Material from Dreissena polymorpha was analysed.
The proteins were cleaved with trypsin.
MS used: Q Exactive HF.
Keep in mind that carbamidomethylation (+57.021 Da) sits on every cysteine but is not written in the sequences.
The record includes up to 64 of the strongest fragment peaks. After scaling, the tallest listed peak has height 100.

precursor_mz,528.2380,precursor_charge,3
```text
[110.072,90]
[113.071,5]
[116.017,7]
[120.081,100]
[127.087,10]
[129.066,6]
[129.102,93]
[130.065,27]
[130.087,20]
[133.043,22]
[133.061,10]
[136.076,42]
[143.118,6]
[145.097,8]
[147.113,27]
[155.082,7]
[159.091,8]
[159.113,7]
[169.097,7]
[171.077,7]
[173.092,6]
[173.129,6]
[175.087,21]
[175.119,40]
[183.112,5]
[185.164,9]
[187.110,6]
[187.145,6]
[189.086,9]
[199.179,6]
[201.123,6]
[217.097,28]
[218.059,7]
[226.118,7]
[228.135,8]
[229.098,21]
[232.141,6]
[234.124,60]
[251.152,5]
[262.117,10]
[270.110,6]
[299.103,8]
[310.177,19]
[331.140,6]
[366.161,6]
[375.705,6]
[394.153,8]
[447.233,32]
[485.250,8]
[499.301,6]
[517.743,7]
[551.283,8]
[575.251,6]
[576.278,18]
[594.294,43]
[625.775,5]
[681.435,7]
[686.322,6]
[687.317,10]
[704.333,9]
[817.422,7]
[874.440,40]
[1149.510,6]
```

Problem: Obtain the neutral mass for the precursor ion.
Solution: From (m/z − 1.00728) × 3 we get 1581.692 Da.

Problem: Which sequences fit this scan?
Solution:
  NFATDCGLQEHYK - 99%

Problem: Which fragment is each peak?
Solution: 110.07 -> imm H, 120.08 -> imm F, 129.10 -> y1-H2O+, 130.09 -> y1-NH3+, 133.04 -> imm C(cam), 136.08 -> imm Y, 145.10 -> internal-AT-CO, 147.11 -> y1+, 155.08 -> internal-AT-H2O, 173.09 -> internal-AT, 218.06 -> internal-CG, 234.12 -> a2+, 262.12 -> b2+, 310.18 -> y2+, 331.14 -> internal-CGL, 447.23 -> y3+, 517.74 -> y8++, 575.25 -> y9++, 576.28 -> y4+, 625.78 -> y10++, 686.32 -> y5-H2O+, 687.32 -> y5-NH3+, 704.33 -> y5+, 817.42 -> y6+, 874.44 -> y7+, 1149.51 -> y9+

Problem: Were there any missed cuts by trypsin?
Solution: No site was missed.

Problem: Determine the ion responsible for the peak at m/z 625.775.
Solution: Identity of m/z 625.775: y10++ - the last 10 residues (TDCGLQEHYK), charge 2+.